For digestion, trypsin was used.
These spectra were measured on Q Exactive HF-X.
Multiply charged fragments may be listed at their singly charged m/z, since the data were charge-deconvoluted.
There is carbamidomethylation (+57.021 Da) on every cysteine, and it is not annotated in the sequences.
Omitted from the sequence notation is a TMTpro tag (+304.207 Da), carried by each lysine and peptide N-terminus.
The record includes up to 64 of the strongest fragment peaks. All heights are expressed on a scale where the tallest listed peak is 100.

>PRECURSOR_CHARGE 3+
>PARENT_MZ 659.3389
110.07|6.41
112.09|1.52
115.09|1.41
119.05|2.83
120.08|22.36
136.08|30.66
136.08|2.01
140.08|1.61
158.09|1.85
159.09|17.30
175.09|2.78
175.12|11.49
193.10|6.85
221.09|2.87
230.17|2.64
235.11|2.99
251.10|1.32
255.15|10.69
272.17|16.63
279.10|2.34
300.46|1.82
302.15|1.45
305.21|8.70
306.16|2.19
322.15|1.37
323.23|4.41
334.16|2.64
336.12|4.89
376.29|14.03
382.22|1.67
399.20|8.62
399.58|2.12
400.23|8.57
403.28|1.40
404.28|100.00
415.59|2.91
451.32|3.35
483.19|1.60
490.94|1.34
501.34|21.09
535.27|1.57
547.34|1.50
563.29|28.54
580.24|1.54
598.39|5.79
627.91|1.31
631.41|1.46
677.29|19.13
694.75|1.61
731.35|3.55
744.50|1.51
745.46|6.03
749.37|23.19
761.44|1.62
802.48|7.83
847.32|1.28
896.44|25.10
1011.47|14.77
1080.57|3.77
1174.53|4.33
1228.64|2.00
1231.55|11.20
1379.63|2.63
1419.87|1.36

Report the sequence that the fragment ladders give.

The precursor m/z of 659.3389 at charge 3+ translates to a neutral mass of 1974.995 Da.

We read the y series from the C-terminus, starting from water plus a proton (19.018):
y1 175.12: +156.10 = R
y2 272.17: +97.05 = P
y3 400.23: +128.06 = Q
y4 563.29: +163.06 = Y
y5 749.37: +186.08 = W
y6 896.44: +147.07 = F
y7 1011.47: +115.03 = D
y8 1174.53: +163.06 = Y
y9 1231.55: +57.02 = G
What is left from the last y ion to MH+: 744.45 = unidentified residues

From a start of one proton (1.007), the b ions read from the N-terminal end:
b1 404.28: +403.27 = V with the terminal +304.21
b2 501.34: +97.06 = P
b3 598.39: +97.05 = P
b4 745.46: +147.07 = F
b5 802.48: +57.02 = G
b7 1080.57: +278.09 = possibly D + Y, or F + M, or M + M(+15.99)

The matched sequence, VPPFGYDFWYQPR, has a theoretical mass of 1974.995 Da.

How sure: secure, 99%
Peak labels: 112.09: imm R-NH3; 120.08: imm F; 136.08: imm Y; 158.09: y1-NH3; 159.09: imm W; 175.12: y1; 193.10: internal GY-CO; 221.09: internal GY; 251.10: internal YD-CO; 255.15: y2-NH3; 272.17: y2; 279.10: internal YD; 302.15: internal PFG; 305.21: tag ion; 306.16: internal FW-CO; 334.16: internal FW; 336.12: internal GYD; 376.29: a1; 382.22: y3-H2O; 399.20: internal PPFG; 400.23: y3; 404.28: b1; 483.19: internal FGYD; 501.34: b2; 563.29: y4; 580.24: internal PFGYD; 598.39: b3; 677.29: internal PPFGYD; 745.46: b4; 749.37: y5; 802.48: b5; 896.44: y6; 1011.47: y7; 1080.57: b7; 1174.53: y8; 1231.55: y9